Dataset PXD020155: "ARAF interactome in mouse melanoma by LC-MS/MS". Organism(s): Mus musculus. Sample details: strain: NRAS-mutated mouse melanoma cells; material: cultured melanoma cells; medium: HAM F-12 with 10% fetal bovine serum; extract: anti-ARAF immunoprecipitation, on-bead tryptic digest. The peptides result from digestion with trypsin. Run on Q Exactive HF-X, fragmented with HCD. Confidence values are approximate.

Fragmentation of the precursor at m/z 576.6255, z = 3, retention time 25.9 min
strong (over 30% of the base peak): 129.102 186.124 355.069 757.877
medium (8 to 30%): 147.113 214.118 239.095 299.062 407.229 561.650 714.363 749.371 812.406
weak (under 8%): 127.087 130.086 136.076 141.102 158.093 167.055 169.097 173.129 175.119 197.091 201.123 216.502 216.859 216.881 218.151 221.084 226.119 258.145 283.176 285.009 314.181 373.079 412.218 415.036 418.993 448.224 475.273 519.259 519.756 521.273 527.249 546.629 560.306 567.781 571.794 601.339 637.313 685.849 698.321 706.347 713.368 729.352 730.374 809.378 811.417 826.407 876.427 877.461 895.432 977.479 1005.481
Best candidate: NVSGPMRQQEQQVAR
Probability correct: 99%
Molecular formula: C69H118N26O24S; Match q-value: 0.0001; Protein: Trinucleotide repeat-containing gene 6C protein (Tnrc6c, Q3UHC0); Protein positions: 1176-1190; Protein's organism: Mus musculus; Precursor neutral mass: 1726.855 Da
Peak labels: y1 = 175.119, y5 = 601.339, y6 = 730.374, y9++ = 571.794, y10++ = 637.313, y11++ = 685.849, y12++ = 714.363, y13++ = 757.877, b2 = 214.118, y1-NH3 = 158.093, y13-NH3++ = 749.371, b2-NH3 = 197.091, a2 = 186.124